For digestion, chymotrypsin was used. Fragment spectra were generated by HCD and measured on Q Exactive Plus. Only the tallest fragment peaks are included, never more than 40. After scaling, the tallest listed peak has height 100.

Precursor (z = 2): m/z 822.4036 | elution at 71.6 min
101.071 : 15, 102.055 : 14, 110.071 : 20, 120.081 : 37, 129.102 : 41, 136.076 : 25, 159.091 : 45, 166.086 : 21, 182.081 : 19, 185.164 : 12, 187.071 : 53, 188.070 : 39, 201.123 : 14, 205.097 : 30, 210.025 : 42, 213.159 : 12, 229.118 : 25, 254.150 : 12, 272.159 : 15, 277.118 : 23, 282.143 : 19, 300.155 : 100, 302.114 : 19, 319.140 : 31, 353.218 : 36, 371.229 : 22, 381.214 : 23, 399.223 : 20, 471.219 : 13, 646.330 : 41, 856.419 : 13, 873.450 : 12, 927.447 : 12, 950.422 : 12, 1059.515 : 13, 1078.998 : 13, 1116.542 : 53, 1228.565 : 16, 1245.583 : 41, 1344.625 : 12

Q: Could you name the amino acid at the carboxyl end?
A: Tryptophan, i.e. W.

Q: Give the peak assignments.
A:
101.071  imm. Q
102.055  a1
159.091  imm. W
185.164  internal LV-28
187.071  b2
201.123  internal VE-28
205.097  y1
213.159  internal LV
229.118  internal VE
272.159  a3
282.143  b3-18
300.155  b3
302.114  y2-17
319.140  y2
371.229  a4
381.214  b4-18
399.223  b4
646.330  y5
873.450  y7
1059.515  y9
1116.542  y10
1228.565  y11-17
1245.583  y11

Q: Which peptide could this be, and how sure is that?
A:
#1 EGLVEGGENIKQANW [99%]